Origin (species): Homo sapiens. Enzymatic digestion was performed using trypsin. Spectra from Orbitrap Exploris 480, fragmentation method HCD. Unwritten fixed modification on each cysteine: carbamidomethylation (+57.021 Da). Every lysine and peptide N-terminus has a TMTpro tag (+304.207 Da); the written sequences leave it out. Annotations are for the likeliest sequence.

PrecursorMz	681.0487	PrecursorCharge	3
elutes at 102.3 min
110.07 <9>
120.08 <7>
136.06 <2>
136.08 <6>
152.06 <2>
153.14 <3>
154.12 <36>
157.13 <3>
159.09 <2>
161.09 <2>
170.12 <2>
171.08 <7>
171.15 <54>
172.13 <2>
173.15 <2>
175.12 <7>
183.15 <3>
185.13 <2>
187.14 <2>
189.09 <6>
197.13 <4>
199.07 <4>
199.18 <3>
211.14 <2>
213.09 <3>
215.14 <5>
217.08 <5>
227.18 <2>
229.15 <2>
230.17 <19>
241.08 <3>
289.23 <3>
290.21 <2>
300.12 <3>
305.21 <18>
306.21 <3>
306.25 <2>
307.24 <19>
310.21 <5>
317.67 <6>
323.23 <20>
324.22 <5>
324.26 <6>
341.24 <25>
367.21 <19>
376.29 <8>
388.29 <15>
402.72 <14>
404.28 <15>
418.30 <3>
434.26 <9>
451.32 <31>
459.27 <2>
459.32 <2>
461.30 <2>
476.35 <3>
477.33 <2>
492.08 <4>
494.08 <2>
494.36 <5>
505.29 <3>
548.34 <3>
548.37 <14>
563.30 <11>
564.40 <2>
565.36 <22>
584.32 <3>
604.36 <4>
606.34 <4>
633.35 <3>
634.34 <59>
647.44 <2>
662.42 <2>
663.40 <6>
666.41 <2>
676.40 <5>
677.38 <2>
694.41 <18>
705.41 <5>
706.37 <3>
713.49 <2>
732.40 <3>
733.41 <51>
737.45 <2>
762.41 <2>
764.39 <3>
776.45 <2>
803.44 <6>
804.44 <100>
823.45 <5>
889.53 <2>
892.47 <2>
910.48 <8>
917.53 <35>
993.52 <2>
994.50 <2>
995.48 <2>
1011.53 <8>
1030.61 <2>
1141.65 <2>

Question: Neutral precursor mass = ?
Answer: Evaluating 3 × (m/z − 1.00728) gives 2040.124 Da.

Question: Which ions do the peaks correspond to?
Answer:
- 451.32: y1 +K
- 565.36: y2 +N
- 694.41: y3 +E
- 823.45: y4 +E
- 910.48: y5 +S
- 1011.53: y6 +T
- 434.26: b1 +E
- 563.30: b2 +E
- 634.34: b3 +A
- 733.41: b4 +V
- 804.44: b5 +A
- 917.53: b6 +L
- 1030.61: b7 +L
- 548.34: y2-NH3
- 676.40: y3-H2O
- 677.38: y3-NH3
- 892.47: y5-H2O
- 993.52: y6-H2O
- 994.50: y6-NH3
- 606.34: a3
- 705.41: a4
- 776.45: a5
- 889.53: a6
- 157.13: int AL-CO
- 161.09: int TS-CO
- 171.08: int TS-H2O
- 185.13: int AL
- 187.14: int LT-CO
- 189.09: int TS
- 197.13: int LT-H2O
- 199.07: int SE-H2O
- 199.18: int LL-CO
- 215.14: int LT
- 217.08: int SE
- 227.18: int LL
- 305.21: tag ion

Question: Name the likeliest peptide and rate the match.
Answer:
  EEAVALLTSEENK (99%)

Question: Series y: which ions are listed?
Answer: y1, y2, y3, y4, y5 and y6.

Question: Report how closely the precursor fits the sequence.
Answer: A theoretical m/z of 681.0485 puts the error at +0.3 ppm.

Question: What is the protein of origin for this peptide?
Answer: E3 ubiquitin-protein ligase PDZRN3 (PDZRN3, Q9UPQ7), residues 482 to 494.

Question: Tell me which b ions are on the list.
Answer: b1, b2, b3, b4, b5, b6 and b7.